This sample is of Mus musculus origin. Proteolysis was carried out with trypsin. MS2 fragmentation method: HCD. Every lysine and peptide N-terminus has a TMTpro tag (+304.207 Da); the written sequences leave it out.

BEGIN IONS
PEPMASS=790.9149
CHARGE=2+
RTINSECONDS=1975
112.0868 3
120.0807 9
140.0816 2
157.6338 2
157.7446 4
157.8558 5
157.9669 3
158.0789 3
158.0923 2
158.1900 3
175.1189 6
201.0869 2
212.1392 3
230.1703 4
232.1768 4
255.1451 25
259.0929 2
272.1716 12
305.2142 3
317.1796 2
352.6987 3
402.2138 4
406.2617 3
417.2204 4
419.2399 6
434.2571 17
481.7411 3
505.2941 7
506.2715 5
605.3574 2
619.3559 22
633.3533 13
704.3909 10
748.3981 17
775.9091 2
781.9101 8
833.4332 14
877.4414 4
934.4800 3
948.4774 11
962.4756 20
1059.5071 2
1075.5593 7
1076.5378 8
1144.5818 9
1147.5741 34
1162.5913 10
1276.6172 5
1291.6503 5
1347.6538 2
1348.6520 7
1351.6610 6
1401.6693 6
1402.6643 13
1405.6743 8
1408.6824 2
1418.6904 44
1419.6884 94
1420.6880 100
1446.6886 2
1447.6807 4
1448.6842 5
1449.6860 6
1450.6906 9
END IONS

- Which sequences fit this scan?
  EAQAEELSFPR
Chance of being right: 0.99
Lower-ranked matches: -

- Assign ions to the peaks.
  112.0868,R-NH3 immonium
120.0807,F immonium
158.0923,y(1)-NH3
175.1189,y(1)
201.0869,internal-AE
255.1451,y(2)-NH3
259.0929,internal-EE
272.1716,y(2)
305.2142,cleaved tag
402.2138,y(3)-NH3
406.2617,a(1)
419.2399,y(3)
434.2571,b(1)
505.2941,b(2)
506.2715,y(4)
605.3574,a(3)
619.3559,y(5)
633.3533,b(3)
704.3909,b(4)
748.3981,y(6)
781.9101,precursor-H2O^2+
833.4332,b(5)
877.4414,y(7)
934.4800,a(6)
948.4774,y(8)
962.4756,b(6)
1059.5071,y(9)-NH3
1075.5593,b(7)
1076.5378,y(9)
1144.5818,b(8)-H2O
1147.5741,y(10)
1162.5913,b(8)
1291.6503,b(9)-H2O

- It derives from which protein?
  Pyruvate carboxylase, mitochondrial (Pc, Q05920), residues 932 to 942 (shared; other genes: 1).

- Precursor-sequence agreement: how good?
  With a calculated m/z of 790.9156, the error comes to -0.9 ppm.

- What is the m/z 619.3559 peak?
  It is y(5) at m/z 619.3559: the last 5 residues (LSFPR), charge 1+.

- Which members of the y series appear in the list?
  y1, y2, y3, y4, y5, y6, y7, y8, y9 and y10.